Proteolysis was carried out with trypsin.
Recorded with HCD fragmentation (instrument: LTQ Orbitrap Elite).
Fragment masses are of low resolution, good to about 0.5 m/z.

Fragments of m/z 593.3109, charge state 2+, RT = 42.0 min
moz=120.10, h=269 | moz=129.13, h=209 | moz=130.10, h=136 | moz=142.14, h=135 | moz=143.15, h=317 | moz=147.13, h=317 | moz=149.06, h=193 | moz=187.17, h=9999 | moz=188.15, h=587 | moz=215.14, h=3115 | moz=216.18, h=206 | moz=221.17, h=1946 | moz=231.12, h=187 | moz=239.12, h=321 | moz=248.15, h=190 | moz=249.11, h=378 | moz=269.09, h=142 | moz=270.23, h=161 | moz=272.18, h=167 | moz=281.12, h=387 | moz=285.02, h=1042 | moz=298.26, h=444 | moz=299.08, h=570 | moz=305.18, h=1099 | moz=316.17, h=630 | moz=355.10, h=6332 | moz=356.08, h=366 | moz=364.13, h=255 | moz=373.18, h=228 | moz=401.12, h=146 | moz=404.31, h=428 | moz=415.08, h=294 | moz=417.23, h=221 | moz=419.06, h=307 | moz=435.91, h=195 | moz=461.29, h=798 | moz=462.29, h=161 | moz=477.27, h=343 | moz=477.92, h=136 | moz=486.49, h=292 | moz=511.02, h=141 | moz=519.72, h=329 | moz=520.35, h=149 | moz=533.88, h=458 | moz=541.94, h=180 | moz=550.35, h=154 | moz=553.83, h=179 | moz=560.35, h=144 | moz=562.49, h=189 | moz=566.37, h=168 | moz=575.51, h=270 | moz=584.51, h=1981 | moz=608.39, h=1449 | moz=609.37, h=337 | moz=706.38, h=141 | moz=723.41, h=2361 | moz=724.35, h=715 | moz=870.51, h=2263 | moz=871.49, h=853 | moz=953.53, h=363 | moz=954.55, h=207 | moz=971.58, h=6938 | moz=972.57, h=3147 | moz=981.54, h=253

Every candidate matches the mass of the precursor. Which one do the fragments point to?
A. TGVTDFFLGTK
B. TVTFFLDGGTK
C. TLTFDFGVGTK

(C)

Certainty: 99%
Annotation: 120.10 = immonium F, 129.13 = y1-H2O, 147.13 = y1, 187.17 = a2, 215.14 = b2, 298.26 = b3-H2O, 305.18 = y3, 316.17 = b3, 404.31 = y4, 461.29 = y5, 462.29 = y5 M+1, 486.49 = y9(2+), 584.51 = precursor-H2O(2+), 608.39 = y6, 609.37 = y6 M+1, 723.41 = y7, 724.35 = y7 M+1, 870.51 = y8, 871.49 = y8 M+1, 953.53 = y9-H2O, 971.58 = y9, 972.57 = y9 M+1